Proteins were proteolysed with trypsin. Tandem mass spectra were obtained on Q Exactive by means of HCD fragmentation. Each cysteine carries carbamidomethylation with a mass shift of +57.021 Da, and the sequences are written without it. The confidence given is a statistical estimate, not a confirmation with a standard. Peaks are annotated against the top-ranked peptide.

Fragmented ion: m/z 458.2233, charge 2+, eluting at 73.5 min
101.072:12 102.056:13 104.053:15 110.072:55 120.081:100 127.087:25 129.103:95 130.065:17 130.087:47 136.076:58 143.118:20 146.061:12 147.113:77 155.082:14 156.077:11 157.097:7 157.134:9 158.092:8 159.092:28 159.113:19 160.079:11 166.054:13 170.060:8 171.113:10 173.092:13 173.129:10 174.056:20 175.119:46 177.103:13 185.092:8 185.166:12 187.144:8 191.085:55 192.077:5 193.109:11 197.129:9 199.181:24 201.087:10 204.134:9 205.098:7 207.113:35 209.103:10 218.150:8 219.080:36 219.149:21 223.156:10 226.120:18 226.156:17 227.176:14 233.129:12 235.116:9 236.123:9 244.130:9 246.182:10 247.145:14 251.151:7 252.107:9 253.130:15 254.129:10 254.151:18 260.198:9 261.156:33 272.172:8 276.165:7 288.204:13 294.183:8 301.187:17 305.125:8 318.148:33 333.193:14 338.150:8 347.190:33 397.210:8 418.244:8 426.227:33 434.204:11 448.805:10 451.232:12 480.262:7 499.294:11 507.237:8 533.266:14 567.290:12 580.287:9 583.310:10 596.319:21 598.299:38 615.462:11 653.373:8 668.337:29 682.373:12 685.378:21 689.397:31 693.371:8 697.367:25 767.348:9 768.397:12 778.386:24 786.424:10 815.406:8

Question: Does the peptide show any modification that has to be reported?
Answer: Yes, namely oxidation on M1 and oxidation to kynurenine on W5.

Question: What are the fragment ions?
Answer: 104.053 = M immonium, 120.081 = F immonium, 129.103 = y1-H2O, 130.087 = y1-NH3, 147.113 = y1, 155.082 = b2-CH4SO, 159.092 = W immonium, 191.085 = a2, 219.080 = b2, 244.130 = y2-NH3, 254.151 = b3-CH4SO, 261.156 = y2, 318.148 = b3, 426.227 = precursor-CH4SO^2+, 434.204 = y3-NH3, 451.232 = y3, 580.287 = y4-H2O, 598.299 = y4, 697.367 = y5, 768.397 = y6

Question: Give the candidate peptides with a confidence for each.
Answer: M[+15.9949]AVFW[+3.9949]NK
Certainty: 90%

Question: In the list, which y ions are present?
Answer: y1, y2, y3, y4, y5 and y6.

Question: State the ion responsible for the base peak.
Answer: m/z 120.081 is due to F immonium, that is, the immonium ion of phenylalanine.

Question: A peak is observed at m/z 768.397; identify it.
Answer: The signal at m/z 768.397 is annotated y6: the last 6 residues (AVFWNK), charge 1+.

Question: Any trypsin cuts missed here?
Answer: Zero.